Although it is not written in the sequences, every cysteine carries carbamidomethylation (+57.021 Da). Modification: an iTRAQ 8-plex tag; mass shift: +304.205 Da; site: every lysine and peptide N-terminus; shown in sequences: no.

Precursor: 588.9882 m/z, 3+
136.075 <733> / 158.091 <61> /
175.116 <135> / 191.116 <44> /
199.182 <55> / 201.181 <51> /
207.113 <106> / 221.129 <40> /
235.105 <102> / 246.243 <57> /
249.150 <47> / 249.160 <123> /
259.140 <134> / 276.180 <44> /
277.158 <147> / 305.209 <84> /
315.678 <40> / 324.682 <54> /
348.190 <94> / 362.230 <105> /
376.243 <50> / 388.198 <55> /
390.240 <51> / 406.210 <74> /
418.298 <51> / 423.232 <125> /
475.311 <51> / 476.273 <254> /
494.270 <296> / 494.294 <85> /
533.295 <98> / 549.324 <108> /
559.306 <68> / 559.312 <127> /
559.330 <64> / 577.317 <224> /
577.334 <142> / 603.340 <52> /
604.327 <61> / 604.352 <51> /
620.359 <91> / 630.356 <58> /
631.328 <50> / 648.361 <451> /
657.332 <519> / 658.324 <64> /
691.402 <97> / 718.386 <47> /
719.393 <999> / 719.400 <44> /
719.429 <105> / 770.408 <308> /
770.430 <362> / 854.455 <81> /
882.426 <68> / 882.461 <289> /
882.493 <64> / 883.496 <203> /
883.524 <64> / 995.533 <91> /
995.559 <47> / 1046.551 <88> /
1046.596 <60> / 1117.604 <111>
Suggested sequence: GNTAAYLLYAFTR
Confidence: confident
Other contenders: none
Elemental formula: C75[13C]7H125N20[15N]O22; Calculated monoisotopic mass: 1763.9513 Da; Source protein: Arginine--tRNA ligase, cytoplasmic (Rars1, Q9D0I9); Residues whose order the peaks leave open: F11-T12
Ion assignments:
136.075 <733> <immonium Y> / 158.091 <61> <y1-NH3> /
175.116 <135> <y1> / 191.116 <44> <?> /
199.182 <55> <?> / 201.181 <51> <?> /
207.113 <106> <int. AY-CO> / 221.129 <40> <?> /
235.105 <102> <int. AY> / 246.243 <57> <?> /
249.150 <47> <?> / 249.160 <123> <?> /
259.140 <134> <y2-NH3> / 276.180 <44> <?> /
277.158 <147> <?> / 305.209 <84> <cleaved tag> /
315.678 <40> <?> / 324.682 <54> <?> /
348.190 <94> <int. AYL> / 362.230 <105> <b1> /
376.243 <50> <?> / 388.198 <55> <?> /
390.240 <51> <int. YLL> / 406.210 <74> <y3-NH3> /
418.298 <51> <?> / 423.232 <125> <y3> /
475.311 <51> <?> / 476.273 <254> <b2> /
494.270 <296> <y4> / 494.294 <85> <?> /
533.295 <98> <?> / 549.324 <108> <a3> /
559.306 <68> <y9++> / 559.312 <127> <b3-H2O> /
559.330 <64> <?> / 577.317 <224> <b3> /
577.334 <142> <?> / 603.340 <52> <?> /
604.327 <61> <?> / 604.352 <51> <?> /
620.359 <91> <?> / 630.356 <58> <b4-H2O> /
631.328 <50> <b4-NH3> / 648.361 <451> <b4> /
657.332 <519> <y5> / 658.324 <64> <?> /
691.402 <97> <a5> / 718.386 <47> <?> /
719.393 <999> <?> / 719.400 <44> <b5> /
719.429 <105> <?> / 770.408 <308> <?> /
770.430 <362> <y6> / 854.455 <81> <?> /
882.426 <68> <?> / 882.461 <289> <b6> /
882.493 <64> <?> / 883.496 <203> <y7> /
883.524 <64> <?> / 995.533 <91> <?> /
995.559 <47> <b7> / 1046.551 <88> <y8> /
1046.596 <60> <?> / 1117.604 <111> <y9>

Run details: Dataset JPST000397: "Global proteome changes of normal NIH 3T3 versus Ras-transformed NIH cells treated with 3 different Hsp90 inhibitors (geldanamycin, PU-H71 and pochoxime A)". The sample is from Mus musculus. Experimental condition: material: cultured fibroblast cells; time: 24 h treatment; medium: DMEM with 10% fetal bovine serum; mixed in run: normal NIH-3T3 and Ras-transformed NIH-3T3 cells treated with vehicle (DMSO), geldanamycin, PU-H71 or pochoxime A. Proteins were proteolysed with trypsin. Spectra from TripleTOF 5600.